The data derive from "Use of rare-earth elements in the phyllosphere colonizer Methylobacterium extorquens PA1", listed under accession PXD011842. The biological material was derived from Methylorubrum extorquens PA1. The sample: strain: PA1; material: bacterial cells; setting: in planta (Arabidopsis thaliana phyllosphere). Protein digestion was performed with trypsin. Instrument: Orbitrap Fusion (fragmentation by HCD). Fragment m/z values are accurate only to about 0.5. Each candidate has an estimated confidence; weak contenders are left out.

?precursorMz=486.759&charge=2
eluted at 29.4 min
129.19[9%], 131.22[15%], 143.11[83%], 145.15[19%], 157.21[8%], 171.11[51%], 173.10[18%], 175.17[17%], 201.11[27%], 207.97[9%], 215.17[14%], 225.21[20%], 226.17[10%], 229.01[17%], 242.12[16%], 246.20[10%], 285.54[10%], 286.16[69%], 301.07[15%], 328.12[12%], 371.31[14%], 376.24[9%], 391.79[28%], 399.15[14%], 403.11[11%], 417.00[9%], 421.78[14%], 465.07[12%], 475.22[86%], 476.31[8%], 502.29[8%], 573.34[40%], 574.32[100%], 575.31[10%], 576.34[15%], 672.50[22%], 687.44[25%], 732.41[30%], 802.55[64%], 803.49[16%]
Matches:
- AVDIVGQDR, secure, 99%
Modifications: none
Calculated mass: 971.5036 Da
Cleavages seen: 5 of 8
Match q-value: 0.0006
Annotated peaks: y5 (574.32), y4 (475.22), a2 (143.11), b3 (286.16), y7 (802.55), b2 (171.11), y6 (687.44), y1 (175.17), y7 M+1 (803.49), b4 (399.15), y5 M+1 (575.31), y1-H2O (157.21), y4 M+1 (476.31)